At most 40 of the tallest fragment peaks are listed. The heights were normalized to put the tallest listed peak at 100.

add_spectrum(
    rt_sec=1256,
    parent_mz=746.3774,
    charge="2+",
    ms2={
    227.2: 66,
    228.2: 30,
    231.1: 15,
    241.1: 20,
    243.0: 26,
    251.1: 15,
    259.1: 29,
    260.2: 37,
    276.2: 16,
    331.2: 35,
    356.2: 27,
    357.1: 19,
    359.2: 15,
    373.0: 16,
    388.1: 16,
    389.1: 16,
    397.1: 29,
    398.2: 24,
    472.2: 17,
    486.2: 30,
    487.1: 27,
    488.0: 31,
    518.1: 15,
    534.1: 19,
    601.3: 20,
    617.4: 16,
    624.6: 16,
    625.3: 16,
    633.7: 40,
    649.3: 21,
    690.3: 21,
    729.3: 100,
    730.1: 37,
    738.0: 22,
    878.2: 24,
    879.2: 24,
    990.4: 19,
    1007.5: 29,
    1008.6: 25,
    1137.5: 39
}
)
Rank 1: LLEEETENHHIK
Assignment confidence: almost certain, 99%
Chemical formula: C64H102N18O23; Intensity explained: 24%; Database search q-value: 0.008; Protein: Long-chain-fatty-acid--CoA ligase (lcfA, P94547); Neutral mass: 1490.740 Da; Stretches of unproven order: E5-T6, E7-N8, I11-K12
Marked peaks:
b2 227.2
y10++ 633.7
y2 260.2
y8 1007.5
b3 356.2
y8-NH3 990.4
y4 534.1
y6++ 389.1

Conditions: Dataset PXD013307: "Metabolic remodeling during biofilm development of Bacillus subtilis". The sample was sourced from Bacillus subtilis subsp. subtilis NCIB 3610 = ATCC 6051 = DSM 10. Digestion of the proteins employed trypsin. Peptides were fragmented with HCD. Fragment masses are of low resolution, good to about 0.5 m/z.